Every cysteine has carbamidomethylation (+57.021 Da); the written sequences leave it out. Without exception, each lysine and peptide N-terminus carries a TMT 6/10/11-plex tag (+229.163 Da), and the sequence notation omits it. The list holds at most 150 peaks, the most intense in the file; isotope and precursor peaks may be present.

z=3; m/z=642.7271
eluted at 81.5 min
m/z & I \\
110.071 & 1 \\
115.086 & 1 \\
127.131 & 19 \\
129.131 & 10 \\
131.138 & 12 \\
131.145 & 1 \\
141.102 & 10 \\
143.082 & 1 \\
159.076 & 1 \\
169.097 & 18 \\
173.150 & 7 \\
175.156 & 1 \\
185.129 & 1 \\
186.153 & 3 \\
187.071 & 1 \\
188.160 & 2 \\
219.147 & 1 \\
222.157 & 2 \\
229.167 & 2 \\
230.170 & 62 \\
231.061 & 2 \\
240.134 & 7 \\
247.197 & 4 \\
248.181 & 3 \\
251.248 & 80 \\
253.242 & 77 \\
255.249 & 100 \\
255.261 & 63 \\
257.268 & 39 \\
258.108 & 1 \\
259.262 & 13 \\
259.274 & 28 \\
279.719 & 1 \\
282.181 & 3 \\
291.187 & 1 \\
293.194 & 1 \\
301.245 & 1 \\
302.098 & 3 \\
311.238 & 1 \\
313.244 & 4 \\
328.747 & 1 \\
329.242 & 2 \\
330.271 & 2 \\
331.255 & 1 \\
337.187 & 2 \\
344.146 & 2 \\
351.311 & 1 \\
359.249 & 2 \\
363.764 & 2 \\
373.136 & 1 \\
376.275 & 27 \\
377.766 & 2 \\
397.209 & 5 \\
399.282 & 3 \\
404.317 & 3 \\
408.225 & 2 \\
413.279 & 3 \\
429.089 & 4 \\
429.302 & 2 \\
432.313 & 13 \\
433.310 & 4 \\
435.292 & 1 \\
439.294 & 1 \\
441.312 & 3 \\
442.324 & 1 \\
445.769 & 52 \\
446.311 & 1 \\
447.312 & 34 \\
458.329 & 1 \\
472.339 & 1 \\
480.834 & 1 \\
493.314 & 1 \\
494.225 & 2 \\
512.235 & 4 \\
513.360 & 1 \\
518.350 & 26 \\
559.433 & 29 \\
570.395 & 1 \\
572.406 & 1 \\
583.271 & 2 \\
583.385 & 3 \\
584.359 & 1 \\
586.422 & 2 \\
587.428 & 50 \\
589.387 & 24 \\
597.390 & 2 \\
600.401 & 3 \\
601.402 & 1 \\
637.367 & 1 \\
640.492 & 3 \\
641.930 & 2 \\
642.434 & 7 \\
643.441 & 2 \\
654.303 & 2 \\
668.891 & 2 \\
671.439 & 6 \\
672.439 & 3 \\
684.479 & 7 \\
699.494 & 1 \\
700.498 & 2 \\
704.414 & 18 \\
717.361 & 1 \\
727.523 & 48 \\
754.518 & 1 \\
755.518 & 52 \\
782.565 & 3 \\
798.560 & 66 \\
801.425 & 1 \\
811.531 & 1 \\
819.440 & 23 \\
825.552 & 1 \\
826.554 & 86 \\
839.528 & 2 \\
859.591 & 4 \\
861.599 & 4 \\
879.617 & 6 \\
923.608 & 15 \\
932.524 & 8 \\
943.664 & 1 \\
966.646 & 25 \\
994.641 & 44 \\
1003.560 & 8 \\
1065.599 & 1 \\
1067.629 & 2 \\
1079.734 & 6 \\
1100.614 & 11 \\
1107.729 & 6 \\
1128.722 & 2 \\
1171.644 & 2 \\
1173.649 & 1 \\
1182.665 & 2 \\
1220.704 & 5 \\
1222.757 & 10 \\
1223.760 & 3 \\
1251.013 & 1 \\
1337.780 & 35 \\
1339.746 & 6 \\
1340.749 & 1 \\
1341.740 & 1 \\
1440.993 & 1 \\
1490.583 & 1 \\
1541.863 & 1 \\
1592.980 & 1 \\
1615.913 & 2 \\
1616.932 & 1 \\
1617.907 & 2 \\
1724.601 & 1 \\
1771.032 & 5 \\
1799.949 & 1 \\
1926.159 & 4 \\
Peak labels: [(376.28, "y1 +K"), (447.31, "y2 +A"), (518.35, "y3 +A"), (589.39, "y4 +A"), (704.41, "y5 +D"), (819.44, "y6 +D"), (932.52, "y7 +L"), (1003.56, "y8 +A"), (1100.61, "y9 +P"), (1171.64, "y10 +A"), (1339.75, "y12 +PA"), (587.43, "b1 +K"), (684.48, "b2 +P"), (755.52, "b3 +A"), (826.55, "b4 +A"), (923.61, "b5 +P"), (994.64, "b6 +A"), (1107.73, "b7 +L"), (1222.76, "b8 +D"), (1337.78, "b9 +D"), (359.25, "y1-NH3"), (429.30, "y2-H2O"), (801.43, "y6-H2O"), (559.43, "a1"), (727.52, "a3"), (798.56, "a4"), (966.65, "a6"), (1079.73, "a7"), (1926.16, "p"), (115.09, "int. AA-CO"), (141.10, "int. PA-CO"), (143.08, "int. AA"), (159.08, "int. DA-CO"), (169.10, "int. PA"), (185.13, "int. AL"), (187.07, "int. DA"), (231.06, "int. DD"), (240.13, "int. PAA"), (258.11, "int. DAA"), (282.18, "int. PAL"), (302.10, "int. DDA"), (337.19, "int. PAAP"), (344.15, "int. LDD"), (373.14, "int. DDAA"), (397.21, "int. PALD"), (408.23, "int. PAAPA"), (512.24, "int. PALDD"), (583.27, "int. PALDDA"), (230.17, "tag ion"), (127.13, "tag reporter"), (129.13, "tag reporter"), (131.14, "tag reporter"), (131.15, "tag reporter"), (1223.76, "b8 iso1"), (1340.75, "y12 iso1")]
Hits:
- KPAAPALDDAAAK (prob. 99%)
Modified residues: only the fixed ones; Theoretical neutral mass: 1925.1554 Da; Precursor error: +2.1 ppm; Share of listed intensity explained: 57%; Bond coverage: 12 of 12; Residues the ladder does not order: none

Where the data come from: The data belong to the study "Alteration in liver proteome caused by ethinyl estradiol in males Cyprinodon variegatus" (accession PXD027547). In terms of species, the sample is from Cyprinodon variegatus. Recorded for this sample: run type: fraction series; material: liver; sex: male; TMT mix: 5 ethinyl estradiol 100 ng/L pools and 5 solvent control (DMSO) pools; time: 7 days exposure. Digest: trypsin. Instrument | LTQ Orbitrap Elite.